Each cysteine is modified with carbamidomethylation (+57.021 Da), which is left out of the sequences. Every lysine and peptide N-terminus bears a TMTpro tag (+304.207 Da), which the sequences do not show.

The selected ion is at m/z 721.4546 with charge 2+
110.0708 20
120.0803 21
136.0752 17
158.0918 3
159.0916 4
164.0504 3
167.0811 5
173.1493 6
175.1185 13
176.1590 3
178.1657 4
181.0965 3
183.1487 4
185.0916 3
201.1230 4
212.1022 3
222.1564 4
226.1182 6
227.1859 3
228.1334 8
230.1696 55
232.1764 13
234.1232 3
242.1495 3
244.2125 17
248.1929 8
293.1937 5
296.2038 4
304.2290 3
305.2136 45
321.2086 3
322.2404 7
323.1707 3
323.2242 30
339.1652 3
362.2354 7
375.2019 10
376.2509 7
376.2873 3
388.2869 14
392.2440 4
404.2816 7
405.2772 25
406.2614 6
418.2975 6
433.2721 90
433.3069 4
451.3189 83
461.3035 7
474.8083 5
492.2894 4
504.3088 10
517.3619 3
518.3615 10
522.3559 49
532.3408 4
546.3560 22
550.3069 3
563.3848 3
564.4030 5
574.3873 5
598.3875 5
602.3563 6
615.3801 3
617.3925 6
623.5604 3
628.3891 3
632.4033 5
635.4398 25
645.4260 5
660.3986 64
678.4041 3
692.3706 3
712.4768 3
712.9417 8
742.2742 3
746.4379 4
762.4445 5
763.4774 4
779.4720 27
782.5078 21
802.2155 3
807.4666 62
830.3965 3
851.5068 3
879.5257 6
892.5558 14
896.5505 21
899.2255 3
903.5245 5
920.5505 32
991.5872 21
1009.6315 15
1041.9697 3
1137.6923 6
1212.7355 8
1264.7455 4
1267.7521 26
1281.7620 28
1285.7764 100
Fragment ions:
  433.2721 b1
  451.3189 y1
  660.3986 b3
  807.4666 b4
  522.3559 y2
  305.2136 whole tag
  920.5505 b5
  779.4720 a4
  635.4398 y3
  405.2772 a1
  546.3560 b2
  896.5505 y5
  991.5872 b6
  120.0803 imm F
  782.5078 y4
  1009.6315 y6
  892.5558 a5
  375.2019 int. LNF
  518.3615 a2
  712.9417 p-17^2
  228.1334 int. LN
  879.5257 y5-17
  903.5245 b5-17
  632.4033 a3
  433.3069 y1-18
Peptide: QLNFLAK [almost certain]
Modified residues: only the fixed ones; Elemental formula: C55[13C]14H114N12[15N]4O16; Monoisotopic mass: 1440.8950 Da; Error: -0.2 ppm; Organism: Mus musculus; Measured neutral mass: 1440.895 Da

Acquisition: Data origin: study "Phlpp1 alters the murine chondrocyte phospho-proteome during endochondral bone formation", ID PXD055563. The sample originates from Mus musculus. Conditions of this sample: material: chondrocytes; extract: total protein (unenriched); fraction: 09. Protease for the digest: trypsin. Data were collected on Orbitrap Fusion Lumos.